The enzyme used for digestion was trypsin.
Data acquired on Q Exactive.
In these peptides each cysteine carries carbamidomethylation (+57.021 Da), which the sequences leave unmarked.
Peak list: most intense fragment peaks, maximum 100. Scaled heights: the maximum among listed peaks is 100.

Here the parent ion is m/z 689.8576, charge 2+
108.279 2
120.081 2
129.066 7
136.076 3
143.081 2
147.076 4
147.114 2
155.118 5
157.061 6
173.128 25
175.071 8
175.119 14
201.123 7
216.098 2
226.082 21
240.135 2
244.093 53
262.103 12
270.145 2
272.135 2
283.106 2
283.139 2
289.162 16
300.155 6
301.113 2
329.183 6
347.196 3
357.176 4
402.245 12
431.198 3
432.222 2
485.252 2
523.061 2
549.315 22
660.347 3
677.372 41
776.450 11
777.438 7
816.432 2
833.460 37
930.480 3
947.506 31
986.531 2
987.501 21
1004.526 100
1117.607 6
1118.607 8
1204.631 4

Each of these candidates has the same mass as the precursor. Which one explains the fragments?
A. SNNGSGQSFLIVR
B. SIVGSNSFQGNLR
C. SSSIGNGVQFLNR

Option C. A count of matched b and y ions gives 1 for A, 3 for B and 12 for C.

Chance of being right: 99%
Peaks accounted for:
ion	m/z
imm F	120.081
a2+	147.076
b2-H2O+	157.061
int SI-CO	173.128
b2+	175.071
y1+	175.119
int SI	201.123
b3-H2O+	244.093
b3+	262.103
y2-NH3+	272.135
y2+	289.162
b4-H2O+	357.176
y3+	402.245
int GVQF	432.222
y4+	549.315
y5-NH3+	660.347
y5+	677.372
y7-NH3+	816.432
y7+	833.460
y8-NH3+	930.480
y8+	947.506
y9-NH3+	987.501
y9+	1004.526
y10+	1117.607
y10+ iso1	1118.607
y11+	1204.631